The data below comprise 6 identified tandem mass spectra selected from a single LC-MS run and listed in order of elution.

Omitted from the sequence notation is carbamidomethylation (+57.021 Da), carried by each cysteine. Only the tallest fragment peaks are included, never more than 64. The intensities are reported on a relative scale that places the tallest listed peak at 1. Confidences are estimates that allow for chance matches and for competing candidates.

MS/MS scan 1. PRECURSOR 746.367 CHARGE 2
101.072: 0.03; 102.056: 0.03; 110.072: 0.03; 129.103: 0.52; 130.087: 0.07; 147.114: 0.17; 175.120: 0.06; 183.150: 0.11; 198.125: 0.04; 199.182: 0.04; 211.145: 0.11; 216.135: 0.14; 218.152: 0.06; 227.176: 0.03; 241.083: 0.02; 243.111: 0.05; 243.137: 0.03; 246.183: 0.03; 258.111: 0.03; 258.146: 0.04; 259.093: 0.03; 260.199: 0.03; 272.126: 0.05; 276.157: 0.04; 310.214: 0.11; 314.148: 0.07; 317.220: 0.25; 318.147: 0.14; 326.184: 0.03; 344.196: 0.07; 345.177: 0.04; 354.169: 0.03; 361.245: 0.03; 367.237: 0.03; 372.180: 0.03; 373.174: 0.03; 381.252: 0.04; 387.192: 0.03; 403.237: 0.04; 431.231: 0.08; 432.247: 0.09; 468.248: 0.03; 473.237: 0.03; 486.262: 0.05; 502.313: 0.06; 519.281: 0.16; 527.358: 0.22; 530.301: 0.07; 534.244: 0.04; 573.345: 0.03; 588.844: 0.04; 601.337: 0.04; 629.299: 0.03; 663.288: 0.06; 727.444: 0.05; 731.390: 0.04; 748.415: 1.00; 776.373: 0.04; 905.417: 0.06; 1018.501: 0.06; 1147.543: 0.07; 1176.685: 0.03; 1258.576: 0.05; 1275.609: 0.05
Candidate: SKQELEIEEEEK picked at isotope +1 (0.99)
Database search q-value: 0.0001
Ions assigned: 101.072 -> imm(Q); 102.056 -> imm(E); 129.103 -> y1-H2O; 130.087 -> y1-NH3; 147.114 -> y1; 198.125 -> b2-H2O; 216.135 -> b2; 258.146 -> y2-H2O; 276.157 -> y2; 326.184 -> b3-H2O; 344.196 -> b3; 354.169 -> internal ELE-H2O; 372.180 -> internal ELE; 387.192 -> y3-H2O; 473.237 -> b4; 534.244 -> y4; 629.299 -> y10-H2O++; 663.288 -> y5; 776.373 -> y6; 905.417 -> y7; 1018.501 -> y8; 1147.543 -> y9; 1258.576 -> y10-NH3; 1275.609 -> y10

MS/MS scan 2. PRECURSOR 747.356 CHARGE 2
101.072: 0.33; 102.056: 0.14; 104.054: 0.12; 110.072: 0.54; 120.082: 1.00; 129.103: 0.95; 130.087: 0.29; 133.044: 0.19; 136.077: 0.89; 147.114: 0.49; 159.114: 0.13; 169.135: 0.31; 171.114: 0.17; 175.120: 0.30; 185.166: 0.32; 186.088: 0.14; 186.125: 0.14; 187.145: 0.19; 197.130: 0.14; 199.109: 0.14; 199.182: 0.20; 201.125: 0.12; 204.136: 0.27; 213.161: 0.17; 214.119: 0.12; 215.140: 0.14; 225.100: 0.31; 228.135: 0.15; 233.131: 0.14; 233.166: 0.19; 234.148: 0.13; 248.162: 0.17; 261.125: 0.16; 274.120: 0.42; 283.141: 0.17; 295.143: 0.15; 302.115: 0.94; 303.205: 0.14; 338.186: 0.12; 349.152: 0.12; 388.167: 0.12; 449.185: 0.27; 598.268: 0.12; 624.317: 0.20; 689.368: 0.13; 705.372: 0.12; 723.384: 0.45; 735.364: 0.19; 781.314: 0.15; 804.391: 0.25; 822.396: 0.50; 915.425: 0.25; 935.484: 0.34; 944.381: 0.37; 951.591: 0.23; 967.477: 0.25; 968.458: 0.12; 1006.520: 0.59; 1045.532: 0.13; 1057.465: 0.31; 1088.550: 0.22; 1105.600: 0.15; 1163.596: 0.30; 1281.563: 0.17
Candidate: DWFIQN[+0.9840]GGNSAVGK (0.98)
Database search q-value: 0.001
Ions assigned: 101.072 -> imm(Q); 120.082 -> imm(F); 129.103 -> y1-H2O; 130.087 -> y1-NH3; 147.114 -> y1; 186.125 -> y2-H2O; 204.136 -> y2; 228.135 -> internal AVG; 274.120 -> a2; 302.115 -> b2; 303.205 -> y3; 449.185 -> b3; 689.368 -> y8; 804.391 -> y9; 915.425 -> y10-NH3; 1045.532 -> y11

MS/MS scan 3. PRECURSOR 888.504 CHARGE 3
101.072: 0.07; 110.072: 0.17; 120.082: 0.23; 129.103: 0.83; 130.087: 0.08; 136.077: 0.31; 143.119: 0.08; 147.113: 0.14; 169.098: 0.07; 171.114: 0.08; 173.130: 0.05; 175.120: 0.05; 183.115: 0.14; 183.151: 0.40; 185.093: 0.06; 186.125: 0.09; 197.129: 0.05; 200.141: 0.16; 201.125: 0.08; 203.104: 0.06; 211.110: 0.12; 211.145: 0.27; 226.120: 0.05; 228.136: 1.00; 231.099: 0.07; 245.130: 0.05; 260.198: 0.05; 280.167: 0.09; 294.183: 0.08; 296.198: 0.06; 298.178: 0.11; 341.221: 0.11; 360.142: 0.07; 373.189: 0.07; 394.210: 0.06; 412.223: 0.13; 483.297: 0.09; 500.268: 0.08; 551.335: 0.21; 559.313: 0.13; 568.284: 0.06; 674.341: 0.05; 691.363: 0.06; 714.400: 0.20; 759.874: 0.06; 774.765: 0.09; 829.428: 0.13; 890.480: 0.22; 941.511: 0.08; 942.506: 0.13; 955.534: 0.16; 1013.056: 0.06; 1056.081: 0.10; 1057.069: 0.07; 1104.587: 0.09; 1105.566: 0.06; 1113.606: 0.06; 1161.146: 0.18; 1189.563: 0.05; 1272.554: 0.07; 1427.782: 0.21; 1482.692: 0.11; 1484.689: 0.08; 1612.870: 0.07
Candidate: INLPISNPSIGKPFQLIDYPGHLK picked at isotope +2 (0.99)
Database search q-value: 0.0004
Ions assigned: 101.072 -> imm(Q); 110.072 -> imm(H); 120.082 -> imm(F); 129.103 -> y1-H2O; 130.087 -> y1-NH3; 136.077 -> imm(Y); 143.119 -> internal IG-CO; 147.113 -> y1; 171.114 -> internal IG; 173.130 -> internal IS-CO; 183.115 -> internal IS-H2O; 183.151 -> internal LP-CO; 185.093 -> internal PS; 186.125 -> internal GK; 200.141 -> a2; 201.125 -> internal IS; 211.110 -> b2-NH3; 211.145 -> internal LP; 228.136 -> b2; 245.130 -> internal PF; 260.198 -> y2; 280.167 -> internal PIS-H2O; 298.178 -> internal PIS; 341.221 -> b3; 373.189 -> internal PFQ; 412.223 -> internal PISN; 483.297 -> internal PSIGK; 551.335 -> y5; 714.400 -> y6; 829.428 -> y7; 942.506 -> y8; 955.534 -> y17++; 1056.081 -> b19++; 1161.146 -> y21++; 1427.782 -> y12; 1612.870 -> y14

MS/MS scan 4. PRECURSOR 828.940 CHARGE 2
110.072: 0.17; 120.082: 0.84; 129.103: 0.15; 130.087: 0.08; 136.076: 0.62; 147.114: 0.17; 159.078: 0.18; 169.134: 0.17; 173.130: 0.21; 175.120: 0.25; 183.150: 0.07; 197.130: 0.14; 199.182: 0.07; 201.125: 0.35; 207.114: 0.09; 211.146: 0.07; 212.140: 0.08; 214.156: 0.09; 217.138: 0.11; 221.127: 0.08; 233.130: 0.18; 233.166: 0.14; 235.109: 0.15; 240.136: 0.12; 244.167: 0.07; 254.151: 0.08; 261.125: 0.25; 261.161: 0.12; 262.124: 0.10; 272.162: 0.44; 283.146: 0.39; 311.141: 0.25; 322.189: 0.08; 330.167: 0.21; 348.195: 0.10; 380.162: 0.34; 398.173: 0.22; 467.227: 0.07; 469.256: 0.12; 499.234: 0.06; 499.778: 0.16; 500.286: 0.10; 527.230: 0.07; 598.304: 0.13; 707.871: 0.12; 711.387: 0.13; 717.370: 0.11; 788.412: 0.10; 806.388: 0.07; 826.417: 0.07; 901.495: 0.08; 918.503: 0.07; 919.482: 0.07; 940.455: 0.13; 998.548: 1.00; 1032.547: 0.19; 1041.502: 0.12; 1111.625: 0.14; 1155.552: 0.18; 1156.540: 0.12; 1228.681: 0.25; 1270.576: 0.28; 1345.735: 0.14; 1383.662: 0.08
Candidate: FYSFLPLAHIYER picked at isotope +1 (0.99)
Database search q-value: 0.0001
Ions assigned: 110.072 -> imm(H); 120.082 -> imm(F); 136.076 -> imm(Y); 175.120 -> y1; 183.150 -> internal LP-CO; 207.114 -> internal SF-CO; 211.146 -> internal LP; 233.166 -> internal FL-CO; 235.109 -> internal SF; 261.161 -> internal FL; 283.146 -> a2; 311.141 -> b2; 322.189 -> internal LAH; 348.195 -> internal SFL; 380.162 -> b3-H2O; 398.173 -> b3; 467.227 -> y3; 499.778 -> y8++; 527.230 -> b4-H2O; 717.370 -> y5; 788.412 -> y6; 901.495 -> y7; 998.548 -> y8; 1111.625 -> y9; 1345.735 -> y11

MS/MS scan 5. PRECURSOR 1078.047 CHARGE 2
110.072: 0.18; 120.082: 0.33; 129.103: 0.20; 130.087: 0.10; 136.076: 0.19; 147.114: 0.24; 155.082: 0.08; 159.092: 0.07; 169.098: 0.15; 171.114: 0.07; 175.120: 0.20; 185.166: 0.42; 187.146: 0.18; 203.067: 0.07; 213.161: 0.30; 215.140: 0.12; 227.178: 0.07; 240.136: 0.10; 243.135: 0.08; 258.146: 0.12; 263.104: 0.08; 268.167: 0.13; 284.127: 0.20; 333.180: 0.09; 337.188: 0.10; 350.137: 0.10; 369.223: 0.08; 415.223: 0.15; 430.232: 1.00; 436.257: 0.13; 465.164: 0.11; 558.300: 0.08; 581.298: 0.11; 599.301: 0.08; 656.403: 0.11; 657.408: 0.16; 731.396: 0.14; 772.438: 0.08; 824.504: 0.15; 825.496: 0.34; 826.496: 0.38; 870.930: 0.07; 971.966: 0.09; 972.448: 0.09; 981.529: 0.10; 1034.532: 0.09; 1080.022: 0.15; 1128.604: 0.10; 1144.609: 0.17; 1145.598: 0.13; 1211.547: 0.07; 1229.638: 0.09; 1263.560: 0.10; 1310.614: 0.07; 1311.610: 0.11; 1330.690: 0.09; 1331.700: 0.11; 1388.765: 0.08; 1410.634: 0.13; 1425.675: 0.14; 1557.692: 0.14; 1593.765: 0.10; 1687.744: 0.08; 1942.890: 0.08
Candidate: IVSDFDFTTFHLSTLPGEK picked at isotope +1 (0.99)
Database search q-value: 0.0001
Ions assigned: 110.072 -> imm(H); 120.082 -> imm(F); 129.103 -> y1-H2O; 130.087 -> y1-NH3; 147.114 -> y1; 185.166 -> a2; 213.161 -> b2; 258.146 -> y2-H2O; 268.167 -> internal LPG; 284.127 -> internal PGE; 333.180 -> y3; 350.137 -> internal SDF; 415.223 -> b4; 430.232 -> y4; 465.164 -> internal SDFD; 731.396 -> y7; 981.529 -> y9; 1128.604 -> y10; 1229.638 -> y11; 1310.614 -> b11; 1311.610 -> b11 M+1; 1330.690 -> y12; 1331.700 -> y12 M+1; 1593.765 -> b14-H2O

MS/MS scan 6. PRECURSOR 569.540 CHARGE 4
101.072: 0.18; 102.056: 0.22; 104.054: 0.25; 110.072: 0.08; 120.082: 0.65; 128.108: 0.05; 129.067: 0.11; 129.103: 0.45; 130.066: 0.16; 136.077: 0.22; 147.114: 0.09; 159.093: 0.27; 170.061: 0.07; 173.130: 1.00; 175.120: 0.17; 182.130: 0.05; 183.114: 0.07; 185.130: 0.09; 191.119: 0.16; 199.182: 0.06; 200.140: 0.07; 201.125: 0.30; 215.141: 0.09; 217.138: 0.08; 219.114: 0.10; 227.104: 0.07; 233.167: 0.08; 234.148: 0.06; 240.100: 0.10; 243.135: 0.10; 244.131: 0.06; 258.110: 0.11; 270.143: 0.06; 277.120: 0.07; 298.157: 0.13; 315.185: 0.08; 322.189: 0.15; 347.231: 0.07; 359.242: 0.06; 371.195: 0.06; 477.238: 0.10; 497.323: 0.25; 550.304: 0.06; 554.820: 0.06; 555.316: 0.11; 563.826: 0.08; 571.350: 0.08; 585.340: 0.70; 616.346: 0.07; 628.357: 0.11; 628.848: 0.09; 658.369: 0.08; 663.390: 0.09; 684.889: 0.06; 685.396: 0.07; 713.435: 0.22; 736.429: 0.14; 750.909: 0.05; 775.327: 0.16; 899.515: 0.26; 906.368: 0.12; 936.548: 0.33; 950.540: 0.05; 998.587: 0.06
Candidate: KDEWSEMLEQVWKPEIAR picked at isotope +1 (0.99)
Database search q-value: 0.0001
Ions assigned: 101.072 -> imm(Q); 102.056 -> imm(E); 104.054 -> imm(M); 159.093 -> imm(W); 175.120 -> y1; 227.104 -> b2-NH3; 244.131 -> b2; 359.242 -> y3; 371.195 -> internal LEQ; 554.820 -> y9-H2O++; 555.316 -> y9-NH3++; 563.826 -> y9++; 585.340 -> y5; 684.889 -> y11++; 685.396 -> y11++ M+1; 713.435 -> y6; 775.327 -> b6; 899.515 -> y7; 906.368 -> b7; 998.587 -> y8

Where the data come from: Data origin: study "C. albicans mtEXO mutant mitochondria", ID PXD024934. The biological material was derived from Candida albicans. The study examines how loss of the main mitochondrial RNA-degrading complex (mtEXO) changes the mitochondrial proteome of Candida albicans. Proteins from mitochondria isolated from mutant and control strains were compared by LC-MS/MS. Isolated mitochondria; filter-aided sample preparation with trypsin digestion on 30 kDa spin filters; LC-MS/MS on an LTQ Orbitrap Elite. Experimental condition: material: isolated mitochondria; extract: FASP trypsin digest. The protease used was trypsin. Fragmentation was carried out by HCD, with LTQ Orbitrap Elite as the instrument.